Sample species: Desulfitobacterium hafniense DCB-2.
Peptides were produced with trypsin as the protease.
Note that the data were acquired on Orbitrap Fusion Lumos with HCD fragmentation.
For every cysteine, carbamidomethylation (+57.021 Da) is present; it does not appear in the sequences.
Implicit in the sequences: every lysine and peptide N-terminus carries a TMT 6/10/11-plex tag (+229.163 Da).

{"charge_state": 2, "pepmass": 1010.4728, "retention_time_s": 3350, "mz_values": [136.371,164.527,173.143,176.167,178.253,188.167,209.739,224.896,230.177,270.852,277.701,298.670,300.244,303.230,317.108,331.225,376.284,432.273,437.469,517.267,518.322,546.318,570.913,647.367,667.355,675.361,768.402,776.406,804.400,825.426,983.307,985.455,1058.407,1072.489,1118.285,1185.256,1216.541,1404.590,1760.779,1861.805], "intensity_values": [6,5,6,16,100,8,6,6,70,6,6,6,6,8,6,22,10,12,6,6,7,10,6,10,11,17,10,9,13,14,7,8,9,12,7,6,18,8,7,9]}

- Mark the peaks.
  y1 +K (376.284) | y3 +CM (667.355) | y4 +T (768.402) | y5 +G (825.426) | y6 +C (985.455) | y7 +S (1072.489) | y9 +GS (1216.541) | b1 +T (331.225) | b2 +T (432.273) | b3 +N (546.318) | b4 +E (675.361) | b5 +E (804.400) | a1 (303.230) | a3 (518.322) | a4 (647.367) | a5 (776.406)

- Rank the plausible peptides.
  TTNEEGSSCGTCMK [90%]